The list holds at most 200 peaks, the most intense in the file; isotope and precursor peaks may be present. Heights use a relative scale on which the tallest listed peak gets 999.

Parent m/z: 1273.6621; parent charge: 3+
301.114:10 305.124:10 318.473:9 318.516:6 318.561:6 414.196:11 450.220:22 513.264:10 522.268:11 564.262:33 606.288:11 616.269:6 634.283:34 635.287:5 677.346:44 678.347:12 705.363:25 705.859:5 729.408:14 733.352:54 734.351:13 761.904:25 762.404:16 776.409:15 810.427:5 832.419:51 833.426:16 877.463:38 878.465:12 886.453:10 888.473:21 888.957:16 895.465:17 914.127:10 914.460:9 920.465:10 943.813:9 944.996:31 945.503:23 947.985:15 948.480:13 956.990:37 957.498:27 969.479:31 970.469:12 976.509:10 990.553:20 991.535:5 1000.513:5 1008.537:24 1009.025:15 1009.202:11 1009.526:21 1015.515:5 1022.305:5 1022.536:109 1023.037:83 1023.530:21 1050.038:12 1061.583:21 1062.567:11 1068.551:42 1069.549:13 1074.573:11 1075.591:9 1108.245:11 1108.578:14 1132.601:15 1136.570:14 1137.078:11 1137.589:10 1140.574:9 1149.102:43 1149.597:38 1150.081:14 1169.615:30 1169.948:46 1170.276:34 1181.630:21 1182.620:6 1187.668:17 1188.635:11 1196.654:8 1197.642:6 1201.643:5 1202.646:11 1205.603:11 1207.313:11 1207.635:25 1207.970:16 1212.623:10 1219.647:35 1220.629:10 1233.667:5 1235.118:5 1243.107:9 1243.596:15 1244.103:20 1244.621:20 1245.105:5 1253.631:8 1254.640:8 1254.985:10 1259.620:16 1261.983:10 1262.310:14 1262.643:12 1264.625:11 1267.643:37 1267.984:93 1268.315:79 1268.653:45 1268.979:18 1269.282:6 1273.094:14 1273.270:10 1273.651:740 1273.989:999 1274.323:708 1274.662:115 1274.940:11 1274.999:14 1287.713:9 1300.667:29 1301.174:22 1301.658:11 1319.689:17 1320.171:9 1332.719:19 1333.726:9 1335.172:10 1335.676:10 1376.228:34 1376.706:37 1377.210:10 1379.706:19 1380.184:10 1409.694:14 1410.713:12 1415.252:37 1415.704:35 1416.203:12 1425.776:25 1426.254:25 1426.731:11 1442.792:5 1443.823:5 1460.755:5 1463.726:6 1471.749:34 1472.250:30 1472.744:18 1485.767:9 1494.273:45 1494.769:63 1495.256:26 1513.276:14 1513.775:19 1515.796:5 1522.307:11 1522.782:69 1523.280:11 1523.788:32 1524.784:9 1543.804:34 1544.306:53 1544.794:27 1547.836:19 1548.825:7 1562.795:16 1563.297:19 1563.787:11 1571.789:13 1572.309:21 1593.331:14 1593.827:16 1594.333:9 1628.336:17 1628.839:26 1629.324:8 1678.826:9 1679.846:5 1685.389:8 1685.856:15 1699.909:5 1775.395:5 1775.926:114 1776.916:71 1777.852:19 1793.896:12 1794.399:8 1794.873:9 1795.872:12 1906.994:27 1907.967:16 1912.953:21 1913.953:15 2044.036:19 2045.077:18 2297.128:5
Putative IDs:
#1 AELP(ox)SHVVHVLN(-nh3)NLPTSVHPMSQLSAAITVLNSESK, probability 0.35
#2 AELPSH(ox)VVHVLN(-nh3)NLPTSVHPMSQLSAAITVLNSESK, probability 0.05
The fragments leave the site open.
Ion assignments for the first candidate: 1775.926 = y17 | 1022.536 = b19²⁺ | 1267.984 = precursor-H2O³⁺ iso1 | 1023.037 = b19²⁺ iso1 | 1268.315 = precursor-H2O³⁺ iso2 | 1776.916 = y17 iso1 | 1522.782 = b14 | 1268.653 = precursor-H2O³⁺ iso3 | 677.346 = y6 | 1149.102 = y22²⁺ | 1149.597 = y22²⁺ iso1 | 877.463 = y8 | 956.990 = y18²⁺ | 1267.643 = precursor-H2O³⁺ | 1219.647 = y12 | 1471.749 = b28²⁺ | 564.262 = y5 | 1523.788 = b14 iso1 | 944.996 = b18-H2O²⁺ | 1472.250 = b28²⁺ iso1 | 1300.667 = b24²⁺ | 957.498 = y18²⁺ iso1 | 1906.994 = b18 | 1628.839 = b31²⁺ iso1 | 761.904 = b14²⁺ | 705.363 = b13²⁺ | 945.503 = b18-H2O²⁺ iso1 | 1301.174 = b24²⁺ iso1 | 450.220 = y4 | 888.473 = y17²⁺ | 1061.583 = y10 | 1023.530 = b19²⁺ iso2 | 1912.953 = y18 | 990.553 = y9 | 1547.836 = y15 | 1379.706 = b26²⁺ | 2044.036 = b19 | 1563.297 = b30-H2O²⁺ iso1 | 1513.775 = b29-H2O²⁺ iso1 | 1332.719 = y13 | 1472.744 = b28²⁺ iso2 | 1628.336 = b31²⁺ | 895.465 = b17-H2O²⁺ | 1562.795 = b30-H2O²⁺ | 762.404 = b14²⁺ iso1 | 1913.953 = y18 iso1 | 1132.601 = y11 | 776.409 = y7 | 947.985 = y18-H2O²⁺ | 1136.570 = b21²⁺ | 1513.276 = b29-H2O²⁺ | 1409.694 = b13 | 1571.789 = b30²⁺ | 948.480 = y18-H2O²⁺ iso1 | 878.465 = y8 iso1 | 1050.038 = y20²⁺ | 678.347 = y6 iso1 | 1062.567 = b20-NH3²⁺ | 1522.307 = b29²⁺ | 522.268 = internal PTSVH | 1137.078 = b21²⁺ iso1 | 1202.646 = y12-NH3 | 1563.787 = b30-H2O²⁺ iso2 | 1335.172 = b25-H2O²⁺ | 1335.676 = b25-H2O²⁺ iso1 | 1137.589 = b21²⁺ iso2 | 1333.726 = y13 iso1 | 1140.574 = y22-NH3²⁺ | 1485.767 = y28²⁺ | 1524.784 = b14 iso2 | 1685.389 = b32²⁺ | 1253.631 = y24-H2O²⁺ | 1201.643 = y12-H2O | 1235.118 = b23-H2O²⁺ | 810.427 = b15²⁺ | 705.859 = b13²⁺ iso1 | 1442.792 = y14-H2O

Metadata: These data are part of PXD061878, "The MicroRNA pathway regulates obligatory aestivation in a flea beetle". Taxon: Psylliodes chrysocephalus. The digesting enzyme was trypsin. For these measurements the instrument was Q Exactive and fragmentation was done by HCD.